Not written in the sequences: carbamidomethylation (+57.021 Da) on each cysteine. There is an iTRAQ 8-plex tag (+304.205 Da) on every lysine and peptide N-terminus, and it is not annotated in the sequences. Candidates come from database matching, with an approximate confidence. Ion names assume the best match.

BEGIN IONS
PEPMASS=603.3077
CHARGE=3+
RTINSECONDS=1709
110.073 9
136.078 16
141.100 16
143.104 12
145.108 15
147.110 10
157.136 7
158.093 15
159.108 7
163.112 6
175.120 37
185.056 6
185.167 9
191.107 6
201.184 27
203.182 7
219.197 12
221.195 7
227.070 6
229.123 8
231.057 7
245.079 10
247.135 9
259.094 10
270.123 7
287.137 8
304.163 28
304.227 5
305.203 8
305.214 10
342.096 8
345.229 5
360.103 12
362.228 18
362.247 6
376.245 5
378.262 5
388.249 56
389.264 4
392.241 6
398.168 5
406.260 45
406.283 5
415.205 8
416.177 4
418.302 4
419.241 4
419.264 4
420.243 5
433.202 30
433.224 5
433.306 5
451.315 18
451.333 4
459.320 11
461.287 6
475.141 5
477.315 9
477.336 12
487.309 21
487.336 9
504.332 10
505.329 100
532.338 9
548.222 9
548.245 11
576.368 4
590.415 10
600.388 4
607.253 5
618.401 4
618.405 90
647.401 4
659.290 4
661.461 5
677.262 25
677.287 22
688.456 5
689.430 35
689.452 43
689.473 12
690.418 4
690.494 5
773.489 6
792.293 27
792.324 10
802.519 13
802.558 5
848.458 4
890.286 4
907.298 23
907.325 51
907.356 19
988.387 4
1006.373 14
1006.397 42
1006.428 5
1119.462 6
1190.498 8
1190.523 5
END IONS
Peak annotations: 175.12 (y_1 +R) | 304.16 (y_2 +E) | 433.20 (y_3 +E) | 548.22 (y_4 +D) | 677.26 (y_5 +E) | 792.29 (y_6 +D) | 907.33 (y_7 +D) | 1006.40 (y_8 +V) | 1119.46 (y_9 +I) | 1190.52 (y_10 +A) | 406.26 (b_1 +T) | 505.33 (b_2 +V) | 618.41 (b_3 +L) | 689.45 (b_4 +A) | 802.52 (b_5 +I) | 158.09 (y_1-NH3) | 287.14 (y_2-NH3) | 416.18 (y_3-NH3) | 890.29 (y_7-NH3) | 988.39 (y_8-H2O) | 487.31 (b_2-H2O) | 378.26 (a_1) | 477.34 (a_2) | 590.42 (a_3) | 245.08 (int DE) | 259.09 (int EE) | 360.10 (int DDE) | 305.21 (intact tag)
Top candidate: TVLAIVDDEDEER
Estimated confidence: firm, 99%
Calculated monoisotopic mass: 1806.9154 Da; Share of listed intensity explained: 50%; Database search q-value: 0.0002

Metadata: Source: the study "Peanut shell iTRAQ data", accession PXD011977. Origin (species): Arachis hypogaea. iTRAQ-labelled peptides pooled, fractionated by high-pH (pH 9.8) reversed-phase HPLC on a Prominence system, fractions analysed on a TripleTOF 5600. The sample: run type: fraction series; material: shell; extract: high-pH reversed-phase peptide fraction; itraq channels: mixed treatment conditions. The digestion used trypsin. The measurements were made on TripleTOF 5600.